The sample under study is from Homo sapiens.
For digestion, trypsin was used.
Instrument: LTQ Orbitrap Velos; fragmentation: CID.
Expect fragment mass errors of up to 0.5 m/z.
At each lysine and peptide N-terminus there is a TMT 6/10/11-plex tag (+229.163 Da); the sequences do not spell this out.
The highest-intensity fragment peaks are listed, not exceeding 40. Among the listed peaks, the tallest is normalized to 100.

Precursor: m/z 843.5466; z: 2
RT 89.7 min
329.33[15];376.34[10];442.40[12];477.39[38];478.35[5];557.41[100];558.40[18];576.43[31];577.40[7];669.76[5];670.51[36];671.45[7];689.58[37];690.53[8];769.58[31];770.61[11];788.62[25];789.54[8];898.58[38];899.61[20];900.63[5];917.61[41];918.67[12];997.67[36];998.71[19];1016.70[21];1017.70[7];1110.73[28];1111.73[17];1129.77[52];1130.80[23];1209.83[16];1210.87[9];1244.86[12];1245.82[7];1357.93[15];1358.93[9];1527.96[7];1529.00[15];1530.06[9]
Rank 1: VLDLVEVLVTK (confidence 99%)
PTMs: only the fixed ones; Bond coverage: 10 of 10; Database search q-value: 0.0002; From protein: Myb-binding protein 1A (MYBBP1A, Q9BQG0); Residues whose order the peaks leave open: none
Peak assignments: b3 at 557.41, y8 at 1129.77, y6 at 917.61, y2 at 477.39, b6 at 898.58, y4 at 689.58, b4 at 670.51, b7 at 997.67, b5 at 769.58, y3 at 576.43, b8 at 1110.73, y5 at 788.62, y8 13C at 1130.80, y7 at 1016.70, b8 13C at 1111.73, b9 at 1209.83, b1 at 329.33, y10 at 1357.93, y6 13C at 918.67, y9 at 1244.86, b2 at 442.40, y1 at 376.34, y10 13C at 1358.93, b9 13C at 1210.87, y4 13C at 690.53, y5 13C at 789.54, y7 13C at 1017.70, y9 13C at 1245.82, y3 13C at 577.40, y2 13C at 478.35